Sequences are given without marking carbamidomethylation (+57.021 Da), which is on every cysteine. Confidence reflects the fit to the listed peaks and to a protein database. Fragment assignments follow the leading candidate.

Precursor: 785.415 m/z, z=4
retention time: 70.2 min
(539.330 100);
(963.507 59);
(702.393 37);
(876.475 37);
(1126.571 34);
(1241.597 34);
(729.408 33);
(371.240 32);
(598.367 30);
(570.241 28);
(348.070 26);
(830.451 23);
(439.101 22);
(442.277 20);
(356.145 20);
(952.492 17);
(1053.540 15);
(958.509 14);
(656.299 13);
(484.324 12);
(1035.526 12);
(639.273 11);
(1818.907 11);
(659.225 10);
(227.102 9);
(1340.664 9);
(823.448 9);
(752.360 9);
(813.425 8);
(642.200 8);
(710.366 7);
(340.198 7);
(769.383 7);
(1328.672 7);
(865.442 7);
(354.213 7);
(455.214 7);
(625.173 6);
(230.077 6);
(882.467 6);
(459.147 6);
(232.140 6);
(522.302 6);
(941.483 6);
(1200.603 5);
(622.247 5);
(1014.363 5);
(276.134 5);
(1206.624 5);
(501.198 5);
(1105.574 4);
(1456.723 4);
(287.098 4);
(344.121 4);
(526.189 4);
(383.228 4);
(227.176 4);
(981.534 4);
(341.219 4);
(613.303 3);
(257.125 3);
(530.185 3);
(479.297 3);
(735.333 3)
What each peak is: {"232.140": "y2+", "442.277": "y4+", "539.330": "y5+", "702.393": "y6+", "830.451": "y7+", "958.509": "y8+", "1105.574": "y9+", "1206.624": "y10+", "1818.907": "y15+", "287.098": "b3+", "656.299": "b7+", "769.383": "b8+", "882.467": "b9+", "981.534": "b10+", "522.302": "y5-NH3+", "813.425": "y7-NH3+", "941.483": "y8-NH3+", "526.189": "b6-NH3+", "639.273": "b7-NH3+", "752.360": "b8-NH3+", "865.442": "b9-NH3+", "1340.664": "b24-NH3++", "227.176": "IL internal", "257.125": "QQ internal", "276.134": "FQ internal", "340.198": "PNK internal", "341.219": "NIL internal", "613.303": "PLCLE internal", "710.366": "PNKPLC internal"}
Likeliest peptide: NGDAANILLVPNKPLCLETFQQYPPLGR
Chance of being right: 0.99
Modified residues: only the fixed ones; Chemical formula: C141H224N38O41S; Monoisotopic mass: 3137.6332 Da; Bond coverage: 14 of 27; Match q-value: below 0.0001; Neutral mass: 3137.631 Da

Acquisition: Sample source (organism): Schistosoma mansoni. Sample conditions: material: esophageal fragment; time: adult, 45 days after mouse infection. enzyme=trypsin.